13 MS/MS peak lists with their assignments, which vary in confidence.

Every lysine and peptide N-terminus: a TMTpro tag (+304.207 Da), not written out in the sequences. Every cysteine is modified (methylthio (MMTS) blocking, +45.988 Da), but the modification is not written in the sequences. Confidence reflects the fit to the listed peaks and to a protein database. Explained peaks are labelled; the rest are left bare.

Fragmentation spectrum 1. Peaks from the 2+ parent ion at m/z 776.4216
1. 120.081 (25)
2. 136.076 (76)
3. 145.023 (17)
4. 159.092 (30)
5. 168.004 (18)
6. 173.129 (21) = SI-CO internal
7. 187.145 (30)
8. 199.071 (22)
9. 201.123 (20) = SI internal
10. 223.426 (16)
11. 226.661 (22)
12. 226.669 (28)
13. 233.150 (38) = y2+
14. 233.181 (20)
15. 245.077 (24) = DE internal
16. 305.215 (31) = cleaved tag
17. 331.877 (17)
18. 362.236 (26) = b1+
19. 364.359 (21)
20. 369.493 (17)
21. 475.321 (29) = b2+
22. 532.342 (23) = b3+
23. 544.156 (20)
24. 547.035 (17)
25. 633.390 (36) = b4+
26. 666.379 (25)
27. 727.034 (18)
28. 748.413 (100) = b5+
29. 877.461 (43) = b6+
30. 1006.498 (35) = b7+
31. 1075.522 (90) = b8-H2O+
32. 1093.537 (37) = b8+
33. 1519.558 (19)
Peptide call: GLGTDEESILTL (99%)

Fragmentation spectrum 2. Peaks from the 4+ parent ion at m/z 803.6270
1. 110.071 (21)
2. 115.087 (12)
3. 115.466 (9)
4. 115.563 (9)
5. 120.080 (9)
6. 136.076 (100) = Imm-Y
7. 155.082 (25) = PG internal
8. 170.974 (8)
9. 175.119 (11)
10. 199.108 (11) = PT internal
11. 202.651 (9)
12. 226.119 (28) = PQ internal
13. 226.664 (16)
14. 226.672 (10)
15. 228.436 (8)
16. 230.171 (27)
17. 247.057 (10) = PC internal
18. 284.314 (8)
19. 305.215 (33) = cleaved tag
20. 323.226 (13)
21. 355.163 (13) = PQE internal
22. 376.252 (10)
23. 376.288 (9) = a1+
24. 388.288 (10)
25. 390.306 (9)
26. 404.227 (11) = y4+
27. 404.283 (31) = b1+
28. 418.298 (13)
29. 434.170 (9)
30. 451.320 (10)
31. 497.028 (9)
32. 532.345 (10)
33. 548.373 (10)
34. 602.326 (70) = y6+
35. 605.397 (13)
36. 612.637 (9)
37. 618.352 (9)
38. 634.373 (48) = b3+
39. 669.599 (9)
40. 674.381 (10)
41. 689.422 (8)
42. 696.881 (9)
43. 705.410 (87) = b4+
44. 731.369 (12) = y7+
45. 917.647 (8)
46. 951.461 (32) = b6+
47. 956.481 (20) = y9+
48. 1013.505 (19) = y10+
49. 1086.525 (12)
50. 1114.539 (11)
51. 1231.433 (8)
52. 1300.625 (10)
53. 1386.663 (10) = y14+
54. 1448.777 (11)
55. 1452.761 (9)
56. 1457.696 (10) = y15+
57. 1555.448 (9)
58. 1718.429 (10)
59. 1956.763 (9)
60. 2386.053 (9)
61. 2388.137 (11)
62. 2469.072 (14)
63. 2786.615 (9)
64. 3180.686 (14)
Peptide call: VTEAPCYPGAPSTEASGQTGPQEPTSARA at M+1 (90%)

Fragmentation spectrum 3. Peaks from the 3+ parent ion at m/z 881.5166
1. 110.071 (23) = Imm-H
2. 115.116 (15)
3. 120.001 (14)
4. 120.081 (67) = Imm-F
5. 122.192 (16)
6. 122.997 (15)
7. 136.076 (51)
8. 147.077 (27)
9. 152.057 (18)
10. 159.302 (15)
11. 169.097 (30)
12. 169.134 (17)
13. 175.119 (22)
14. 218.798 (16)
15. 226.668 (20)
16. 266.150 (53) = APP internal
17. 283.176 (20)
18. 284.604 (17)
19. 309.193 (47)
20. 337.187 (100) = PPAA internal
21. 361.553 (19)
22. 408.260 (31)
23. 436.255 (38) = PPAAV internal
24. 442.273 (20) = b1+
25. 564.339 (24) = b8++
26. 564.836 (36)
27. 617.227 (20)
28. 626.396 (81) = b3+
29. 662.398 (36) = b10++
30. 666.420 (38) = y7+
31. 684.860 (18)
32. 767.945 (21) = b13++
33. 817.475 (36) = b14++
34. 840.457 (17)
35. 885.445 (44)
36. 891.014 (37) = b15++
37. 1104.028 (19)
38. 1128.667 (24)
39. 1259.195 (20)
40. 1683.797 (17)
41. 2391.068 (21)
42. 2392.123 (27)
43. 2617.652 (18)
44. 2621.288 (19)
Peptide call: HLAPPGLHPVPGGVFPVPPAAVVL (90%)

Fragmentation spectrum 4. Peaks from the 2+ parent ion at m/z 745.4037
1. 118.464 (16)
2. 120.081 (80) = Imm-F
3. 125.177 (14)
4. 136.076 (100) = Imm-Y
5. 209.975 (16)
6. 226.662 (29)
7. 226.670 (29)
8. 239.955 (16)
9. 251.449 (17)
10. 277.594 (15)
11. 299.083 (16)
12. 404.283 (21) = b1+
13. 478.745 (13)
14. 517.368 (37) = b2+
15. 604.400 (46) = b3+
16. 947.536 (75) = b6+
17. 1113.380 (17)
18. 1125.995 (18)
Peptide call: VLSLDDYFIT (55%) or something unlisted (45%)

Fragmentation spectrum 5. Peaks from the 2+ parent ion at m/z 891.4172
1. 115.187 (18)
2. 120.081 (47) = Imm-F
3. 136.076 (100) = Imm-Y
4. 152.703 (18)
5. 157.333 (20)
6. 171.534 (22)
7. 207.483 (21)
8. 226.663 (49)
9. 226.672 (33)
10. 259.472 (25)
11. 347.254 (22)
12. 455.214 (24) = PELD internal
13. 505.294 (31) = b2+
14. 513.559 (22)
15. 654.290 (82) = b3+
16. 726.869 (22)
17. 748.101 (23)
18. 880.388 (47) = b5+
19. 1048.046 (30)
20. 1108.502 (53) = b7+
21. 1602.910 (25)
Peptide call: EACPELDYFVVF (65%) or something unlisted (35%)

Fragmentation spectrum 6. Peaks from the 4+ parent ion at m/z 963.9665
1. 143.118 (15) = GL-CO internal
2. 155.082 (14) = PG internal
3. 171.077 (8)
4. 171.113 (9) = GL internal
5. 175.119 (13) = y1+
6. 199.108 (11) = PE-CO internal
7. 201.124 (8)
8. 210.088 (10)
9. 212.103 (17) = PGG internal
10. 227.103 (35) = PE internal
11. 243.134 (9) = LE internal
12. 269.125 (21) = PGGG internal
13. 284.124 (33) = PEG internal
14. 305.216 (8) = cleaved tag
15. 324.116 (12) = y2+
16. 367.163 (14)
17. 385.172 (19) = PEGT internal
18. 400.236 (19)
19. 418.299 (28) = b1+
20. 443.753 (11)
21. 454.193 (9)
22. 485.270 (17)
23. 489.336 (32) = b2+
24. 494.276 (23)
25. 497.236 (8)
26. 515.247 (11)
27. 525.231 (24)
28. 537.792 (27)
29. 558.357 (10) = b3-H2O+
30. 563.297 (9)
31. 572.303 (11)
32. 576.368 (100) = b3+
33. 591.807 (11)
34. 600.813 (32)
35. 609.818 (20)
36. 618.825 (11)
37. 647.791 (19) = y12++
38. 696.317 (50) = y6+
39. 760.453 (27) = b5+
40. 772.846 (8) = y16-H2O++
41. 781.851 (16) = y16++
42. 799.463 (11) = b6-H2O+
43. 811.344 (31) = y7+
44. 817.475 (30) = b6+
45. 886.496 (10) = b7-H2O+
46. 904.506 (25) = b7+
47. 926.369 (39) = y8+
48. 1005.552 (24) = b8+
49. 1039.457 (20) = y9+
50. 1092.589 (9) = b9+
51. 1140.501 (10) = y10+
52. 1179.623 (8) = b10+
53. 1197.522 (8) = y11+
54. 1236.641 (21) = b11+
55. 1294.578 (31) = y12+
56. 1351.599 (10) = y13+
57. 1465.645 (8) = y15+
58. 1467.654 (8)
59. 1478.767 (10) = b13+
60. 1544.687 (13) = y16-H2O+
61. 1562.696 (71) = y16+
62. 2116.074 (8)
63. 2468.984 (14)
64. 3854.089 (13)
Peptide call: LASPSGSTSSGLEVVAPEGTSAPGGGPGTLDDSATICR at M+1 (99%)

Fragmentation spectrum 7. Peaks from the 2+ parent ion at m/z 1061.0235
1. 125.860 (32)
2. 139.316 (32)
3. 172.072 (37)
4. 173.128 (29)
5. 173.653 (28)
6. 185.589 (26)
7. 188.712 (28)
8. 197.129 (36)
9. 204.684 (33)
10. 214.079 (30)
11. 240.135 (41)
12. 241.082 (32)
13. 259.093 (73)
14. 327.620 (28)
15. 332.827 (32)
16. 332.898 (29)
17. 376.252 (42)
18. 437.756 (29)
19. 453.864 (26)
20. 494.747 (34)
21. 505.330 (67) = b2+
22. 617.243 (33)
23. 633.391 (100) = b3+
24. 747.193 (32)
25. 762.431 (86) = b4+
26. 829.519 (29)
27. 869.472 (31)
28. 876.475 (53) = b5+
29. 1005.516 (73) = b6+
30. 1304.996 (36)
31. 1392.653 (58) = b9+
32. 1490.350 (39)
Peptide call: SLQENEEEEIGNLELA (85%) or something unlisted (15%)

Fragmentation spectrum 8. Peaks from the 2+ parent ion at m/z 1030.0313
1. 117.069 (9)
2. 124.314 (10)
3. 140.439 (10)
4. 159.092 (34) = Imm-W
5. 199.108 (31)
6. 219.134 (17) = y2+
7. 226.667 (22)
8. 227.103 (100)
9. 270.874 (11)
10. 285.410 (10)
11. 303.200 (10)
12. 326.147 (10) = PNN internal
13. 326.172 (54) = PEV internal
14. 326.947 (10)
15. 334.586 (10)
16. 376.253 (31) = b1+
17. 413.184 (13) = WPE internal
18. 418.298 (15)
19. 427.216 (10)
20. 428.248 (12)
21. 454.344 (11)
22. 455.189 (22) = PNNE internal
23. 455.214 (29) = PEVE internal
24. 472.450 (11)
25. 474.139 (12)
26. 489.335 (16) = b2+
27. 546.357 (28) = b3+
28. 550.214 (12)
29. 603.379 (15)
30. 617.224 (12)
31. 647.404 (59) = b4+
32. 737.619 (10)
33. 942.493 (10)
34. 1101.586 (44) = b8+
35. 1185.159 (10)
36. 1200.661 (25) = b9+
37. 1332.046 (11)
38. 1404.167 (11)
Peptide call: ALGTPNNEVWPEVESL (90%)

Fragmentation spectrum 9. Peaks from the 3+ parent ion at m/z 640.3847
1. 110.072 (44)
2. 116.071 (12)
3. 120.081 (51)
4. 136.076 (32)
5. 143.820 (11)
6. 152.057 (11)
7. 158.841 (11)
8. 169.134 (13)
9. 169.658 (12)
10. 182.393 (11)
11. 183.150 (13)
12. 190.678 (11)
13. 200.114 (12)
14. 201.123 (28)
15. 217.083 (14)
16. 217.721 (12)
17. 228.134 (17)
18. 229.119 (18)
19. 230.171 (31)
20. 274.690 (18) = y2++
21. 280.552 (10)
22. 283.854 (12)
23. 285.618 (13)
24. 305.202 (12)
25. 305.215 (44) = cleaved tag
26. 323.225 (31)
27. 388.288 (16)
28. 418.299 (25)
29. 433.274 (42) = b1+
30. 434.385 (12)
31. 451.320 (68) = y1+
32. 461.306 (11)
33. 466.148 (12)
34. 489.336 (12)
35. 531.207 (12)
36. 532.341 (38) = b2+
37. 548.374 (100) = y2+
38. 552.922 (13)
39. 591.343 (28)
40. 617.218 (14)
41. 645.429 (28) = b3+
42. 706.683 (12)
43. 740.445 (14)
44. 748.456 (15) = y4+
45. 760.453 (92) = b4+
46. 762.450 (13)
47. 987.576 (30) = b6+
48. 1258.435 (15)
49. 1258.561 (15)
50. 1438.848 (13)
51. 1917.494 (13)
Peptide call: QVLDINLAAEPK (99%)

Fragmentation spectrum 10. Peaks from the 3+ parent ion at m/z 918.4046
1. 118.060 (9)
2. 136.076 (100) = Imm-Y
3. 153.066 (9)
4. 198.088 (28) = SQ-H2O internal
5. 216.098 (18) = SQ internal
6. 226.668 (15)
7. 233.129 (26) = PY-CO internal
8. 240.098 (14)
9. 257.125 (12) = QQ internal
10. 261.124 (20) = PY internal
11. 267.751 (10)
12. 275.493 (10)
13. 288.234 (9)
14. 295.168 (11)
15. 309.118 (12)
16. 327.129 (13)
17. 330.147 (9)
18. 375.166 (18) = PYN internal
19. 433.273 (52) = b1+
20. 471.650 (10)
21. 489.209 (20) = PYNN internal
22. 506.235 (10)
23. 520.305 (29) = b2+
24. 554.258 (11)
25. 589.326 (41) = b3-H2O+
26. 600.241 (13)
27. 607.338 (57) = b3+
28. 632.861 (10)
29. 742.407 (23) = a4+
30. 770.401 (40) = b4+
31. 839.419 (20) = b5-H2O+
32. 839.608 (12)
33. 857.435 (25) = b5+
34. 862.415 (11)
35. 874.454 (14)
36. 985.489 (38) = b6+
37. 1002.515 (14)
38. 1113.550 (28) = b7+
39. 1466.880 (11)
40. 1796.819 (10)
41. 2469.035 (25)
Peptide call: QSSYSQQPYNNQGQQQNM[Oxidation]ESS (90%)

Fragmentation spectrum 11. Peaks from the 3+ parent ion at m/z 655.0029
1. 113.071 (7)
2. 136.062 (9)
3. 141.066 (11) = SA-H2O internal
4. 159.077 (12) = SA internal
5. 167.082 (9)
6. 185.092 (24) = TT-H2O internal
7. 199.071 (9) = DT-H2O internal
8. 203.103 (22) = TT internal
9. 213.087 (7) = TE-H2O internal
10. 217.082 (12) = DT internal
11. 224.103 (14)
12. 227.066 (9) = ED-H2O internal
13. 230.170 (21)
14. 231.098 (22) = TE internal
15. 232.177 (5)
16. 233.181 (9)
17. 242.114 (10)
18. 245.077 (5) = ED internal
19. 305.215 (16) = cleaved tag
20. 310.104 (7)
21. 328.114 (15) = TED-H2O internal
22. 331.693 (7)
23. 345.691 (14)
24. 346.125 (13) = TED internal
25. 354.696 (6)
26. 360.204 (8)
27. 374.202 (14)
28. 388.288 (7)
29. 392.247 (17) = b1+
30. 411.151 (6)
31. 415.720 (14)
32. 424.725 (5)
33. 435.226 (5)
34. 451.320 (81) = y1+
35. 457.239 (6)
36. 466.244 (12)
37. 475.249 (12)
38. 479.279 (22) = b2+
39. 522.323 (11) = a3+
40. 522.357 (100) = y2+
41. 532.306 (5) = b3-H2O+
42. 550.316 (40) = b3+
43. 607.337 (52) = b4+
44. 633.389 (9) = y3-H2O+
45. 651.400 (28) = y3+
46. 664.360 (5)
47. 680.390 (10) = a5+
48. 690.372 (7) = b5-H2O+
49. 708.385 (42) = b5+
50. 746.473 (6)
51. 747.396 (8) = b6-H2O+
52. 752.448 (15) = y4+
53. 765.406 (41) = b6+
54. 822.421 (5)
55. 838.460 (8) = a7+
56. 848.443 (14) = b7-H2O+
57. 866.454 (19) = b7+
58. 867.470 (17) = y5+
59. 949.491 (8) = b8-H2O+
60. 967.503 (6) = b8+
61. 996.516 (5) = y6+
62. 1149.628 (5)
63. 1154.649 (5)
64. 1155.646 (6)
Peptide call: SSAGTGTTEDTEAK (99%)

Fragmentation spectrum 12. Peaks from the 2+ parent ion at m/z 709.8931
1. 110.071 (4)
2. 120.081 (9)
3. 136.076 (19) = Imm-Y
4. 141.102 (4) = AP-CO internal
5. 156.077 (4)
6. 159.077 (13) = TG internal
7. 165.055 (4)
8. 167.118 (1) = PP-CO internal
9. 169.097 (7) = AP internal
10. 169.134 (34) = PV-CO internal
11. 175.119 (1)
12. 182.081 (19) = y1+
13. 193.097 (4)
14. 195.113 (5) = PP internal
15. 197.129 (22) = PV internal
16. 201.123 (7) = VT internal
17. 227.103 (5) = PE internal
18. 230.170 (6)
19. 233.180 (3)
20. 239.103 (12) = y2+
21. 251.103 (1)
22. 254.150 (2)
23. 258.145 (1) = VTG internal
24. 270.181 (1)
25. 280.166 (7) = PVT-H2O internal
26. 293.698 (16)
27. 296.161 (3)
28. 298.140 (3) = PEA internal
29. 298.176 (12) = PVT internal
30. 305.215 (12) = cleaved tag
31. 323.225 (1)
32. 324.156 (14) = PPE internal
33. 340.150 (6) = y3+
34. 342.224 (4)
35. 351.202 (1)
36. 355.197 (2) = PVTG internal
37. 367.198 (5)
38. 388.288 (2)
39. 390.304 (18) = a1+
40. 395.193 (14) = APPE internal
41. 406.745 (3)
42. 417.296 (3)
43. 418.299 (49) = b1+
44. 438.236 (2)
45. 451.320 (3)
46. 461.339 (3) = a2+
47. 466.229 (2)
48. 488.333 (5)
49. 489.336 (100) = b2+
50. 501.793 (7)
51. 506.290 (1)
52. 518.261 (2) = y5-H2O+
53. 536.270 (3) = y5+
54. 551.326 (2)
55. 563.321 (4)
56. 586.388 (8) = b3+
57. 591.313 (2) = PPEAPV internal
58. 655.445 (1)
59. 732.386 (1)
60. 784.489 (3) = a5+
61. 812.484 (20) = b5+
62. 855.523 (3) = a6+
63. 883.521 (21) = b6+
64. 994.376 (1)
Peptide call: IAPPEAPVTGY (99%)

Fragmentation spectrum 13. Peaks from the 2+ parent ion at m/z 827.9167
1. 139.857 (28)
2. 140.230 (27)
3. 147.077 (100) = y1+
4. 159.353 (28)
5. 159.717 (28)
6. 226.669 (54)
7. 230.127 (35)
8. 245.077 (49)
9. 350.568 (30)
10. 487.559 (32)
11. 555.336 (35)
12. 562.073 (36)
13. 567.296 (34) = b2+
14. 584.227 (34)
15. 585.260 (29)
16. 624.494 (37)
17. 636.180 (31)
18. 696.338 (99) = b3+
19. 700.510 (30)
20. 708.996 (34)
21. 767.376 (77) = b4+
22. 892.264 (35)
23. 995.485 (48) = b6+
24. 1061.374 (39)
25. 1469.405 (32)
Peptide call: CIEALDELASLQ (80%) or something unlisted (20%)

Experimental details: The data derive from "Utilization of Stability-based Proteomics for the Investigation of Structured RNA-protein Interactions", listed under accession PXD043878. Organism(s): Homo sapiens. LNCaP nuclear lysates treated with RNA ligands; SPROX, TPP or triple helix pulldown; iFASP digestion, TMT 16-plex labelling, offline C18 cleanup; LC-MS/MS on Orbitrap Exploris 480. Recorded for this sample: strain: LNCaP; material: nuclear lysate. Proteins were subjected to digestion with trypsin. Acquisition details: instrument Orbitrap Exploris 480, fragmentation HCD.